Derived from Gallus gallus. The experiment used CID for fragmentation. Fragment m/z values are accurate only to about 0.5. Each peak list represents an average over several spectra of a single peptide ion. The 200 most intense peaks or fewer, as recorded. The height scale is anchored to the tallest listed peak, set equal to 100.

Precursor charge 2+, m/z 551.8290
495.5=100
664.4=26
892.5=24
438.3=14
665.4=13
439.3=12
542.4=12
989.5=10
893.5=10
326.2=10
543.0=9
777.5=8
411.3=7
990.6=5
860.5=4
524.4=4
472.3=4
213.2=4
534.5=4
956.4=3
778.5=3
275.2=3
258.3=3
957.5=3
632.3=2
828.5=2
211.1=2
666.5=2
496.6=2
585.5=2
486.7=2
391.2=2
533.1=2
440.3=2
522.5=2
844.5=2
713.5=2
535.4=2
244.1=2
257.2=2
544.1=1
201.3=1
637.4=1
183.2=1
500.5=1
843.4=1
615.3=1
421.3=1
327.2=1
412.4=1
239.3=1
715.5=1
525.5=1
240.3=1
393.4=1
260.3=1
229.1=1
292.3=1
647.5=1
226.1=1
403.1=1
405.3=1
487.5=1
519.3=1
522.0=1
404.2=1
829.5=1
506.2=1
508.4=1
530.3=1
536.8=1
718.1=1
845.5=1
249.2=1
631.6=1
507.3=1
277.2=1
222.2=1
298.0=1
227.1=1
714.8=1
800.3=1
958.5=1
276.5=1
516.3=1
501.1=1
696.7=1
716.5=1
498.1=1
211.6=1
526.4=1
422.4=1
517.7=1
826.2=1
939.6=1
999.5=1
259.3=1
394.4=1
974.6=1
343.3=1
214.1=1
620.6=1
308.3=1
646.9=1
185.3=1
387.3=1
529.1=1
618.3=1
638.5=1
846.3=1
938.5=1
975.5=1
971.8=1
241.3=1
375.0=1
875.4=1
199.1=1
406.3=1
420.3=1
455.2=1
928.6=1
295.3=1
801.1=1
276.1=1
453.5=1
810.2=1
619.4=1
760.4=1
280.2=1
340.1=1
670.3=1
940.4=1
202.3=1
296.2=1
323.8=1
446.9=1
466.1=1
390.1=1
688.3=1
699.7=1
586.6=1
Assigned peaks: 275.2: y2; 438.3: y3; 664.4: y5; 777.5: y6; 892.5: y7; 989.5: y8; 495.5: y8^2; 211.1: b2; 326.2: b3; 439.3: b4; 828.5: b7; 956.4: b8; 411.3: a4; 524.4: a5; 543.0: parent-18^2; 440.3: b4 13C; 778.5: y6 13C; 829.5: b7 13C; 893.5: y7 13C; 957.5: b8 13C; 990.6: y8 13C
Proposed peptides:
* LPDIILYQK | very high, 99%
PTMs: none
Molecular formula: C53H87N11O14
Share of listed intensity explained: 67%
Bond coverage: 7 of 8